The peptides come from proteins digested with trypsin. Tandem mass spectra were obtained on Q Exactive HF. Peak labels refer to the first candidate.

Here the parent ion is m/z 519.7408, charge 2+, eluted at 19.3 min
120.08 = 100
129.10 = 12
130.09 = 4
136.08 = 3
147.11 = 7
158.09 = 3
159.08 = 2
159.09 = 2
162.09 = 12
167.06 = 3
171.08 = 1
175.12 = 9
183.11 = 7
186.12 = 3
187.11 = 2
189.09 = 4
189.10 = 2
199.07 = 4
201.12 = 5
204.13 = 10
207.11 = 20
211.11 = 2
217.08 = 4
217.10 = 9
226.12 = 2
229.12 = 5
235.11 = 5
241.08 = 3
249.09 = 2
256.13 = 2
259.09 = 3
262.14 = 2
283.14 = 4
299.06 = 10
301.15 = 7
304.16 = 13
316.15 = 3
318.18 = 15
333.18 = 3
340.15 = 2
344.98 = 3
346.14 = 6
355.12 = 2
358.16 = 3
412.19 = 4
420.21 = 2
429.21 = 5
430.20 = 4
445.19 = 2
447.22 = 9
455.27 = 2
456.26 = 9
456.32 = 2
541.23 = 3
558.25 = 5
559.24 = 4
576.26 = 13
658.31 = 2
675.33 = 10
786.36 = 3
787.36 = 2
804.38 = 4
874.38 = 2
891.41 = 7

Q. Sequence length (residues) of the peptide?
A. Residues: 9.

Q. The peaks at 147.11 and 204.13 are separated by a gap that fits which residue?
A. Spacing 57.02 -> glycine (G), residue mass 57.02.

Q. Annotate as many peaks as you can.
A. 147.11 y1; 204.13 y2; 318.18 y3; 447.22 y4; 576.26 y5; 675.33 y6; 804.38 y7; 891.41 y8; 235.11 b2; 129.10 y1-H2O; 130.09 y1-NH3; 186.12 y2-H2O; 187.11 y2-NH3; 301.15 y3-NH3; 429.21 y4-H2O; 430.20 y4-NH3; 558.25 y5-H2O; 658.31 y6-NH3; 786.36 y7-H2O; 874.38 y8-NH3; 346.14 b3-H2O; 207.11 a2; 189.09 int SE-CO; 199.07 int SE-H2O; 201.12 int EV-CO; 211.11 int EV-H2O; 217.08 int SE; 229.12 int EV; 241.08 int EE-H2O; 259.09 int EE; 316.15 int SEV; 340.15 int EVE-H2O; 358.16 int EVE; 445.19 int SEVE; 120.08 imm(F)

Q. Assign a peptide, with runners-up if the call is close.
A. FSEVEENGK
Assignment confidence: very high, 99%

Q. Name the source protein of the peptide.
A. Formate dehydrogenase iron-sulfur subunit (fdoH, B4F0S3, Proteus mirabilis), residues 82 to 90.

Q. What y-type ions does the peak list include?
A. y1, y2, y3, y4, y5, y6, y7 and y8.

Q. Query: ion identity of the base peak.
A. m/z: 120.08 | Ion: imm(F) | Description: the immonium ion of phenylalanine